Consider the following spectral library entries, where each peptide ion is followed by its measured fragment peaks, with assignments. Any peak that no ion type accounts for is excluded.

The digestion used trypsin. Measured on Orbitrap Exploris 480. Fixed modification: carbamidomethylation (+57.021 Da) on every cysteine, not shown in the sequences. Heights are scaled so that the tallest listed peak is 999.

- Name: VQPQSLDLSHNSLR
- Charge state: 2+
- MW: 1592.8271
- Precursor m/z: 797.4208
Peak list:
110.071 <160> <imm. H> / 198.123 <194> <QP-CO internal> /
200.140 <166> <a2> / 211.108 <208> <b2-NH3> /
226.119 <532> <QP internal> / 228.134 <436> <b2> /
313.150 <159> <PQS internal> / 626.338 <202> <y5> /
626.822 <155> <y11-NH3²⁺> / 674.857 <606> <y12-H2O²⁺> /
683.857 <999> <y12²⁺> / 713.379 <265> <y6> /
826.453 <287> <y7> / 941.483 <337> <y8> /
1054.568 <199> <y9> / 1141.597 <646> <y10> /
1366.709 <997> <y12>
END
How sure: secure

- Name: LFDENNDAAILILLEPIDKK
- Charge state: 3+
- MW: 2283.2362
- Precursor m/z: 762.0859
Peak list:
102.055 <257> <imm. E> / 120.081 <999> <imm. F> /
129.103 <311> <y1-H2O> / 147.114 <259> <y1> /
233.165 <580> <a2> / 261.160 <162> <b2> /
275.208 <145> <y2> / 600.374 <430> <y5> /
729.415 <211> <y6> / 842.508 <340> <y7> /
955.577 <339> <y8> / 1068.672 <229> <y9> /
1103.508 <174> <b10> / 1181.753 <214> <y10> /
1365.879 <154> <y12>
END
How sure: secure

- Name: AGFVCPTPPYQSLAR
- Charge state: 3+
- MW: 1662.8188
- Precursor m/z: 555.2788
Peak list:
101.071 <151> <a2> / 120.080 <999> <imm. F> /
129.066 <137> <b2> / 133.042 <175> <imm. C(cam)> /
136.075 <522> <imm. Y> / 157.133 <225> <LA-CO internal> /
171.112 <183> <PT-CO internal> / 175.118 <267> <y1> /
181.096 <90> <PT-H2O internal> / 185.128 <120> <LA internal> /
199.108 <112> <PT internal> / 201.123 <109> <SL internal> /
258.091 <105> <CP internal> / 260.107 <94> <VC internal> /
276.133 <290> <b3> / 341.128 <126> <CPT-H2O internal> /
347.207 <86> <a4> / 359.139 <151> <CPT internal> /
375.201 <88> <b4> / 417.727 <225> <y7²⁺> /
446.271 <238> <y4> / 466.253 <908> <y8²⁺> /
535.233 <97> <b5> / 574.330 <322> <y5> /
733.336 <89> <b7> / 737.393 <264> <y6> /
834.445 <836> <y7> / 931.496 <658> <y8> /
1129.591 <84> <y10>
END
How sure: secure

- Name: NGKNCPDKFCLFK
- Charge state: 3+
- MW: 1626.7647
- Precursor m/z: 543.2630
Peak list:
120.080 <666> <imm. F> / 129.102 <999> <y1-H2O> /
130.086 <268> <y1-NH3> / 147.112 <396> <y1> /
283.139 <89> <b3-NH3> / 294.181 <222> <y2> /
505.249 <116> <y12³⁺> / 527.770 <170> <y8²⁺> /
567.292 <94> <y4> / 607.783 <119> <y9²⁺> /
664.812 <163> <y10²⁺> / 714.362 <197> <y5> /
757.365 <277> <y12²⁺> / 842.463 <107> <y6> /
1054.539 <251> <y8>
END
How sure: secure

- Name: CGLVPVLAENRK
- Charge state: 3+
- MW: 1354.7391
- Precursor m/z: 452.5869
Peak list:
102.055 <51> <imm. E> / 129.102 <999> <y1-H2O> /
130.086 <51> <y1-NH3> / 133.043 <63> <a1> /
147.112 <125> <y1> / 270.180 <103> <GLV internal> /
331.144 <143> <b3> / 381.251 <52> <PVLA internal> /
430.210 <96> <b4> / 463.773 <145> <y8²⁺> /
527.265 <70> <b5> / 546.304 <73> <y4> /
561.338 <634> <y10-NH3²⁺> / 617.336 <226> <y5> /
730.416 <201> <y6> / 926.538 <52> <y8>
END
How sure: secure

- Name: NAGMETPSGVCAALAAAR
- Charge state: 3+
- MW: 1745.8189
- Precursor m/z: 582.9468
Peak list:
102.055 <240> <imm. E> / 133.043 <536> <imm. C(cam)> /
158.092 <434> <a2> / 175.119 <416> <y1> /
185.092 <117> <PS internal> / 186.087 <485> <b2> /
204.080 <132> <CA-CO internal> / 232.075 <135> <CA internal> /
243.109 <262> <b3> / 303.112 <156> <CAA internal> /
317.192 <260> <y3> / 388.230 <720> <y4> /
501.313 <662> <y5> / 572.355 <706> <y6> /
604.234 <161> <b6> / 643.389 <718> <y7> /
803.417 <999> <y8> / 845.345 <173> <b9> /
1046.546 <137> <y11> / 1143.595 <152> <y12>
END
How sure: secure